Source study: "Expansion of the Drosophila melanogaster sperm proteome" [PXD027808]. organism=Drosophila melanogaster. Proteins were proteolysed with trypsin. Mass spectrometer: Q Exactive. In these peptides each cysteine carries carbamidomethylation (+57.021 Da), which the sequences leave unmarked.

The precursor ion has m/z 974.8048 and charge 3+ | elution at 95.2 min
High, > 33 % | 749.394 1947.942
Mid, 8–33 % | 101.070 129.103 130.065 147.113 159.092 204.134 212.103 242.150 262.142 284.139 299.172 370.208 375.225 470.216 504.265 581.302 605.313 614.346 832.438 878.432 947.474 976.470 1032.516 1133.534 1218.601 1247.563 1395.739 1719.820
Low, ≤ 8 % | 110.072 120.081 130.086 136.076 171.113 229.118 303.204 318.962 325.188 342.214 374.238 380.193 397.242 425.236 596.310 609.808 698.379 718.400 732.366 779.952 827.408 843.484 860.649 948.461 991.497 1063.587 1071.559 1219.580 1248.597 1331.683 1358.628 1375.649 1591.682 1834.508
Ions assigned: y1 +K (147.113), y2 +D (262.142), y3 +L (375.225), y4 +E (504.265), y5 +T (605.313), y6 +I (718.400), y7 +N (832.438), y8 +D (947.474), y9 +W (1133.534), y11 +QN (1375.649), b2 +LG (171.113), b3 +Q (299.172), b4 +A (370.208), b6 +PN (581.302), b8 +PA (749.394), b10 +PW (1032.516), b11 +W (1218.601), b12 +I (1331.683), y1-H2O (129.103), y1-NH3 (130.086), y11-NH3 (1358.628), y20-H2O^2 (1219.580), b8-NH3 (732.366), a4 (342.214), PN internal (212.103), LD internal (229.118), PW internal (284.139), APNP internal (380.193), PWW internal (470.216), Q immonium (101.070), W immonium (159.092)
Likeliest peptide: LGQAPNPAPWWISEQNWDNITELDK [high, 99%]